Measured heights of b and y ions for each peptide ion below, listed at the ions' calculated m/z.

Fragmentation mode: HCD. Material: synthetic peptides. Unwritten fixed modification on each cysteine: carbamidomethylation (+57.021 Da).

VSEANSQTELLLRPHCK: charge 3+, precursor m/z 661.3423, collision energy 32
mz 147.1128 intens 16 = y1
mz 187.1077 intens 65 = b2
mz 307.1435 intens 49 = y2
mz 316.1503 intens 18 = b3
mz 387.1874 intens 9 = b4
mz 405.7238 intens 4 = y6(2+)
mz 444.2024 intens 7 = y3
mz 462.2658 intens 5 = y7(2+)
mz 501.2303 intens 4 = b5
mz 518.8079 intens 9 = y8(2+)
mz 541.2551 intens 77 = y4
mz 583.3292 intens 14 = y9(2+)
mz 633.8530 intens 51 = y10(2+)
mz 697.3563 intens 60 = y5
mz 697.8823 intens 28 = y11(2+)
mz 741.3983 intens 77 = y12(2+)
mz 798.4197 intens 77 = y13(2+)
mz 810.4403 intens 56 = y6
mz 833.9383 intens 93 = y14(2+)
mz 898.4596 intens 61 = y15(2+)
mz 923.5244 intens 46 = y7
mz 941.9756 intens 100 = y16(2+)
mz 1036.6084 intens 32 = y8
mz 1165.6510 intens 23 = y9
mz 1266.6987 intens 39 = y10
mz 1394.7573 intens 9 = y11
mz 1481.7893 intens 7 = y12

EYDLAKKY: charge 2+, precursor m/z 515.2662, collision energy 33
mz 182.0812 intens 24 = y1
mz 293.1132 intens 4 = b2
mz 310.1761 intens 100 = y2
mz 311.6998 intens 6 = y5(2+)
mz 369.2133 intens 7 = y6(2+)
mz 408.1401 intens 5 = b3
mz 424.7292 intens 6 = b7(2+)
mz 438.2711 intens 15 = y3
mz 450.7449 intens 9 = y7(2+)
mz 509.3082 intens 21 = y4
mz 622.3923 intens 13 = y5
mz 737.4192 intens 25 = y6
mz 848.4512 intens 9 = b7

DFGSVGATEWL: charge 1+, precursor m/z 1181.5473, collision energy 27
mz 132.1019 intens 3 = y1
mz 263.1026 intens 18 = b2
mz 318.1812 intens 100 = y2
mz 320.1241 intens 24 = b3
mz 407.1561 intens 43 = b4
mz 447.2238 intens 9 = y3
mz 506.2245 intens 39 = b5
mz 563.2460 intens 43 = b6
mz 619.3086 intens 7 = y5
mz 634.2831 intens 100 = b7
mz 676.3301 intens 28 = y6
mz 735.3308 intens 55 = b8
mz 862.4305 intens 4 = y8
mz 864.3734 intens 73 = b9
mz 919.4520 intens 9 = y9
mz 1050.4528 intens 55 = b10

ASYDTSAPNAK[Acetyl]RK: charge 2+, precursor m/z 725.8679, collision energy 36
mz 159.0764 intens 9 = b2
mz 303.2139 intens 5 = y2
mz 322.1397 intens 2 = b3
mz 378.2298 intens 16 = y6(2+)
mz 413.7483 intens 4 = y7(2+)
mz 437.1667 intens 6 = b4
mz 457.2643 intens 4 = y8(2+)
mz 473.3195 intens 4 = y3
mz 507.7882 intens 8 = y9(2+)
mz 538.2144 intens 4 = b5
mz 544.3566 intens 5 = y4
mz 565.3016 intens 4 = y10(2+)
mz 625.2464 intens 1 = b6
mz 646.8333 intens 7 = y11(2+)
mz 658.3995 intens 5 = y5
mz 690.3493 intens 3 = y12(2+)
mz 755.4523 intens 100 = y6
mz 826.4894 intens 33 = y7
mz 913.5214 intens 40 = y8
mz 1014.5691 intens 29 = y9
mz 1129.5961 intens 23 = y10
mz 1292.6593 intens 4 = y11

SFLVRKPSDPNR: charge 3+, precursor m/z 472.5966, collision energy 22
mz 175.1190 intens 2 = y1
mz 235.1077 intens 24 = b2
mz 343.1668 intens 8 = y6(2+)
mz 348.1918 intens 5 = b3
mz 386.2146 intens 29 = y3
mz 485.2649 intens 8 = y8(2+)
mz 501.2416 intens 1 = y4
mz 515.7877 intens 30 = b9(2+)
mz 534.7991 intens 32 = y9(2+)
mz 588.2736 intens 2 = y5
mz 591.3411 intens 100 = y10(2+)
mz 664.8753 intens 3 = y11(2+)
mz 685.3264 intens 3 = y6
mz 731.4563 intens 3 = b6

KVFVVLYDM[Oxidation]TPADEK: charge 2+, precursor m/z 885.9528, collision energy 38
mz 147.1128 intens 9 = y1
mz 228.1707 intens 7 = b2
mz 276.1554 intens 19 = y2
mz 375.2391 intens 11 = b3
mz 391.1823 intens 18 = y3
mz 462.2195 intens 8 = y4
mz 474.3075 intens 12 = b4
mz 559.2722 intens 100 = y5
mz 573.3759 intens 7 = b5
mz 660.3199 intens 12 = y6
mz 686.4600 intens 4 = b6
mz 807.3553 intens 5 = y7
mz 849.5233 intens 2 = b7
mz 922.3823 intens 5 = y8
mz 964.5502 intens 2 = b8
mz 1085.4456 intens 5 = y9
mz 1198.5297 intens 4 = y10
mz 1297.5980 intens 2 = y11

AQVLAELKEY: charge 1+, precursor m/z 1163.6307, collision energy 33
mz 200.1030 intens 66 = b2
mz 299.1714 intens 100 = b3
mz 311.1237 intens 4 = y2
mz 412.2554 intens 37 = b4
mz 439.2187 intens 37 = y3
mz 483.2926 intens 41 = b5
mz 552.3028 intens 22 = y4
mz 612.3351 intens 77 = b6
mz 681.3454 intens 9 = y5
mz 725.4192 intens 22 = b7
mz 752.3825 intens 15 = y6
mz 853.5142 intens 6 = b8
mz 865.4666 intens 9 = y7
mz 964.5350 intens 17 = y8
mz 982.5568 intens 50 = b9

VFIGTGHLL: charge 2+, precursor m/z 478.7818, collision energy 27
mz 245.1860 intens 2 = y2
mz 247.1441 intens 73 = b2
mz 355.7134 intens 5 = y7(2+)
mz 360.2282 intens 3 = b3
mz 382.2449 intens 7 = y3
mz 429.2476 intens 2 = y8(2+)
mz 439.2664 intens 7 = y4
mz 540.3140 intens 9 = y5
mz 597.3355 intens 79 = y6
mz 710.4196 intens 100 = y7
mz 712.3777 intens 1 = b7
mz 857.4880 intens 19 = y8

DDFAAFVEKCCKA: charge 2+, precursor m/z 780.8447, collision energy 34
mz 218.1499 intens 16 = y2
mz 231.0612 intens 39 = b2
mz 378.1296 intens 100 = b3
mz 378.1806 intens 15 = y3
mz 447.7122 intens 5 = y7(2+)
mz 449.1667 intens 72 = b4
mz 520.2038 intens 36 = b5
mz 521.2465 intens 10 = y8(2+)
mz 538.2112 intens 38 = y4
mz 556.7650 intens 12 = y9(2+)
mz 592.2836 intens 7 = y10(2+)
mz 665.8177 intens 6 = y11(2+)
mz 666.3062 intens 36 = y5
mz 667.2722 intens 11 = b6
mz 766.3406 intens 2 = b7
mz 795.3488 intens 34 = y6
mz 894.4172 intens 34 = y7
mz 1023.4782 intens 8 = b9
mz 1041.4856 intens 34 = y8
mz 1112.5227 intens 27 = y9
mz 1183.5598 intens 12 = y10
mz 1330.6283 intens 1 = y11

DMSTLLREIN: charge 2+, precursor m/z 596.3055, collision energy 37
mz 133.0608 intens 69 = y1
mz 246.1448 intens 6 = y2
mz 247.0747 intens 65 = b2
mz 334.1067 intens 13 = b3
mz 435.1544 intens 2 = b4
mz 531.2885 intens 40 = y4
mz 548.2385 intens 2 = b5
mz 644.3726 intens 80 = y5
mz 757.4567 intens 59 = y6
mz 817.4236 intens 12 = b7
mz 858.5043 intens 45 = y7
mz 945.5364 intens 100 = y8
mz 1059.5503 intens 7 = b9